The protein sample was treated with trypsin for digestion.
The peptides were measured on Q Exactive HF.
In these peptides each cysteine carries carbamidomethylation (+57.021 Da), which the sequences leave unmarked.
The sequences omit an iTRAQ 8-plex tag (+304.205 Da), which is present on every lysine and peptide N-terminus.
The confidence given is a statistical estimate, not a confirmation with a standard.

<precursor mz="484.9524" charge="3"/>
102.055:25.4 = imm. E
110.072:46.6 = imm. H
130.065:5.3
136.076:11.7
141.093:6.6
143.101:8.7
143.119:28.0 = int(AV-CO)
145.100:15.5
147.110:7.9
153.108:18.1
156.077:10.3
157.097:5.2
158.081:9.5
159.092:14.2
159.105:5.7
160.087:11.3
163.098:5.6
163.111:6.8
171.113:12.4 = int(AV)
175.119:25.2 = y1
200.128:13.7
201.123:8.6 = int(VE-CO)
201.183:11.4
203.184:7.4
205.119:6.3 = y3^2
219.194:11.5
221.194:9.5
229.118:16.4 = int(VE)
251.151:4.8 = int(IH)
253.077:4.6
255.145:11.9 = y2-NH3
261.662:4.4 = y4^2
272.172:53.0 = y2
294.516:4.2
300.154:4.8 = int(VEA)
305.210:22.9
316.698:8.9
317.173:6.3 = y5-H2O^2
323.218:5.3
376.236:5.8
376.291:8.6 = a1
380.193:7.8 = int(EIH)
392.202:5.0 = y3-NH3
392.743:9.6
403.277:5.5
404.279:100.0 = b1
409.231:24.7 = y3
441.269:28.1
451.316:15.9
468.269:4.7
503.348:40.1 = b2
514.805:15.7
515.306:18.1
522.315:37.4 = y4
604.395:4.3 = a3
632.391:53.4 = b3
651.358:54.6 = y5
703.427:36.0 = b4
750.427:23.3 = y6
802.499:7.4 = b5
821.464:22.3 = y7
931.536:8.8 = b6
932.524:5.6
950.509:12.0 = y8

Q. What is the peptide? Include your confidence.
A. VVEAVEIHPR (99%)

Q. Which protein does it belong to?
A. Masquerade-like serine proteinase-like protein 3 (C7M84_010737, A0A3R7Q840), residues 383 to 392.

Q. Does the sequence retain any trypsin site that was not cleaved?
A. None.

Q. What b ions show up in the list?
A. b1, b2, b3, b4, b5 and b6.

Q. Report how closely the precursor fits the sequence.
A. The computed m/z is 484.9540; the error is therefore -3.4 ppm.